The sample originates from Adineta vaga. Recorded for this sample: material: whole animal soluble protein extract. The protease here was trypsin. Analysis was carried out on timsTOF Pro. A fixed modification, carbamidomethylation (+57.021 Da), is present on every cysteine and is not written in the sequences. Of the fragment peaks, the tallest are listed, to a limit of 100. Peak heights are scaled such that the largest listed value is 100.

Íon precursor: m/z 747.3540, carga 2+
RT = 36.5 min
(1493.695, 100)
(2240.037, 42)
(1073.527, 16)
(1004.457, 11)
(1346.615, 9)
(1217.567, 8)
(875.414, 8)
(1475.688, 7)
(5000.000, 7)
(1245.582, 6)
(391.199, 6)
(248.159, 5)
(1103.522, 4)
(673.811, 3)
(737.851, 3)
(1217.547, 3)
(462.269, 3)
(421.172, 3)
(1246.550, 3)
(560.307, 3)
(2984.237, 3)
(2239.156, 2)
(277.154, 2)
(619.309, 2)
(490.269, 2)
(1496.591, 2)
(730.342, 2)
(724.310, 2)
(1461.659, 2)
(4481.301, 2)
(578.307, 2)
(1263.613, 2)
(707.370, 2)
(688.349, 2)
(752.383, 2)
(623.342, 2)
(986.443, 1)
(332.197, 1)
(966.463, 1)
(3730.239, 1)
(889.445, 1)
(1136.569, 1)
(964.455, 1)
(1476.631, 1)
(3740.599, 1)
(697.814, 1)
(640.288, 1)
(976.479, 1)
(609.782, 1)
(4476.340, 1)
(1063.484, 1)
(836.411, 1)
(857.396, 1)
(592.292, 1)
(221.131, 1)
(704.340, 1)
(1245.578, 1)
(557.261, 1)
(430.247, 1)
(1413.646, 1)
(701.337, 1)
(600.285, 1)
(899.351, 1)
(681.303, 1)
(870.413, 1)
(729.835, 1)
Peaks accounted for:
248.159	y2 +TK
623.342	y5 +FEV
752.383	y6 +E
889.445	y7 +H
976.479	y8 +S
1073.527	y9 +P
1245.578	y11 +GD
1346.615	y12 +T
673.811	y12(2+)
421.172	b4
1246.550	b11
724.310	b7-18
221.131	a2
1493.695	precursor
Proposed peptide: FTGDPSHEFEVTK [0.99]
Molecular formula: C67H96N16O23 | Precursor error: +6.7 ppm | Intensity explained: 47% | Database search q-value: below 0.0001 | Measured neutral mass: 1492.693 Da